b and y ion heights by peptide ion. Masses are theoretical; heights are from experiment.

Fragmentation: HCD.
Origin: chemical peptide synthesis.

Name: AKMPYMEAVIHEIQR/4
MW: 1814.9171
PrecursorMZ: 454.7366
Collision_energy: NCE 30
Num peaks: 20
175.12 209 y1
200.14 213 b2
303.18 70 y2
331.18 178 b3
341.69 781 y5 2+
398.23 530 y6 2+
416.26 256 y3
428.23 297 b4
447.76 205 y7 2+
483.28 750 y8 2+
545.30 603 y4
547.80 437 y9 2+
591.30 424 b5
613.32 358 y10 2+
682.36 999 y5
722.34 46 b6
743.38 65 y12 2+
795.45 628 y6
894.52 88 y7
965.55 61 y8

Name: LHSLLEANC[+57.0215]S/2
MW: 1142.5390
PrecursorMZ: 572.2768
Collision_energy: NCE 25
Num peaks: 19
106.05 70 y1
251.15 292 b2
266.08 999 y2
338.18 104 b3
347.20 31 b6 2+
380.12 251 y3
382.72 110 b7 2+
439.74 561 b8 2+
451.16 156 y4
451.27 214 b4
519.76 747 b9 2+
564.35 523 b5
580.20 103 y5
693.39 675 b6
764.43 571 b7
806.37 5 y7
878.47 725 b8
893.40 10 y8
1038.50 46 b9

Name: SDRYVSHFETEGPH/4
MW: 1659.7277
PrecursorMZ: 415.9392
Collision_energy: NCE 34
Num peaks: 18
155.58 15 y3 2+
156.08 999 y1
203.07 14 b2
253.13 378 y2
310.15 228 y3
311.15 33 b5 2+
359.17 128 b3
423.20 131 b7 2+
439.19 49 y4
496.73 73 b8 2+
522.23 84 b4
540.24 37 y5
561.25 66 b9 2+
621.30 107 b5
669.28 28 y6
708.33 128 b6
816.35 51 y7
845.39 93 b7

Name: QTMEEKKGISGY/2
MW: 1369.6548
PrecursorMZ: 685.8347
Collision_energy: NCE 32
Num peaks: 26
182.08 999 y1
230.11 573 b2
239.10 590 y2
326.13 658 y3
361.15 79 b3
376.72 18 y7 2+
439.22 52 y4
441.24 81 y8 2+
466.73 28 b8 2+
490.20 37 b4
496.24 76 y5
505.76 154 y9 2+
566.79 28 b10 2+
571.28 458 y10 2+
595.30 302 b11 2+
619.24 56 b5
621.81 500 y11 2+
624.34 798 y6
752.43 787 y7
875.43 45 b7
881.47 743 y8
932.45 82 b8
1010.52 787 y9
1045.53 88 b9
1141.56 930 y10
1242.60 184 y11

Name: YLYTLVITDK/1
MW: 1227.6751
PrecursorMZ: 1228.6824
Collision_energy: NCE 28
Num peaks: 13
277.15 150 b2
363.19 156 y3
440.22 144 b3
476.27 915 y4
541.27 236 b4
575.34 541 y5
654.35 639 b5
688.42 203 y6
753.42 999 b6
789.47 142 y7
866.50 345 b7
952.53 212 y8
967.55 121 b8

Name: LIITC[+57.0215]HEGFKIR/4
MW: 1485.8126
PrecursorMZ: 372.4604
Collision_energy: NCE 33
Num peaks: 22
175.12 466 y1
208.65 8 y3 2+
227.18 134 b2
282.19 16 y4 2+
288.20 386 y2
296.17 9 y7 3+
310.70 30 y5 2+
349.51 20 y8 3+
375.22 20 y6 2+
383.19 35 y9 3+
416.30 180 y3
420.89 6 y10 3+
443.75 999 y7 2+
523.76 486 y8 2+
563.37 101 y4
574.29 723 y9 2+
620.39 787 y5
630.83 110 y10 2+
749.43 755 y6
886.49 428 y7
1046.52 43 y8
1147.57 10 y9

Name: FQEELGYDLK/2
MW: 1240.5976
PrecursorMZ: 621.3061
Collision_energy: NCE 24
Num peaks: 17
147.11 39 y1
260.20 117 y2
276.13 566 b2
375.22 60 y3
405.18 112 b3
534.22 71 b4
538.29 30 y4
547.77 86 y9 2+
595.31 238 y5
647.30 46 b5
704.33 14 b6
708.39 159 y6
837.44 203 y7
867.39 16 b7
966.48 999 y8
982.42 28 b8
1094.54 31 y9

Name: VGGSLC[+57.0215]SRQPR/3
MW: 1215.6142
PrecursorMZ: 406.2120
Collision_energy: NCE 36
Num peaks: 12
157.10 71 b2
175.12 144 y1
272.17 166 y2
322.19 43 y5 2+
400.23 76 y3
402.20 45 y6 2+
458.74 39 y7 2+
502.26 53 y8 2+
521.76 28 b10 2+
530.77 187 y9 2+
559.28 999 y10 2+
803.39 12 y6

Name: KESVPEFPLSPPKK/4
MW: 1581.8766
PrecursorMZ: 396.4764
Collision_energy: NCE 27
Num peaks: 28
147.11 103 y1
235.16 105 y4 2+
256.17 273 y7 3+
258.14 219 b2
271.15 50 b5 2+
275.21 24 y2
278.68 40 y5 2+
305.19 59 y8 3+
335.22 25 y6 2+
335.67 21 b6 2+
345.18 130 b3
372.26 140 y3
380.55 173 y10 3+
383.74 999 y7 2+
409.21 34 b7 2+
444.25 674 b4
457.28 188 y8 2+
469.31 526 y4
521.80 15 y9 2+
541.30 52 b5
556.35 521 y5
570.33 132 y10 2+
669.43 169 y6
670.34 471 b6
766.48 160 y7
817.41 35 b7
913.55 37 y8
1042.59 10 y9

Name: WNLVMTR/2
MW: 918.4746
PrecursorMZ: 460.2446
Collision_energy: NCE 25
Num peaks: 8
175.12 93 y1
276.17 87 y2
301.13 463 b2
407.21 493 y3
414.21 146 b3
506.28 630 y4
619.36 999 y5
733.40 562 y6

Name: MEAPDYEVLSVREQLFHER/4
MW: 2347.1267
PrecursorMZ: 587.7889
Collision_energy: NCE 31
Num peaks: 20
175.12 285 y1
261.09 645 b2
332.13 163 b3
434.23 39 y10 3+
441.22 72 y3
471.92 44 y11 3+
544.21 49 b5
557.79 62 y8 2+
602.32 100 y14 3+
607.33 103 y9 2+
650.84 811 y10 2+
673.01 856 y16 3+
696.69 208 y17 3+
707.38 999 y11 2+
756.92 601 y12 2+
821.44 483 y13 2+
836.31 81 b7
902.97 383 y14 2+
960.48 526 y15 2+
1009.01 109 y16 2+

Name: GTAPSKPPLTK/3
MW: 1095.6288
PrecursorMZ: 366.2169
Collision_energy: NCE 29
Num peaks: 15
147.11 126 y1
159.08 185 b2
229.65 7 y4 2+
248.16 149 y2
278.18 106 y5 2+
342.23 30 y6 2+
361.24 27 y3
385.74 82 y7 2+
434.27 986 y8 2+
458.30 185 y4
469.79 187 y9 2+
555.35 999 y5
683.45 159 y6
770.48 416 y7
867.53 41 y8

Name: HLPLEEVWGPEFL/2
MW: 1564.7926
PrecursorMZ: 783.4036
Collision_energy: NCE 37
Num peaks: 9
132.10 76 y1
251.15 999 b2
279.17 616 y2
505.27 291 y4
590.33 199 b5
719.37 510 b6
818.44 666 b7
1004.52 195 b8
1061.54 493 b9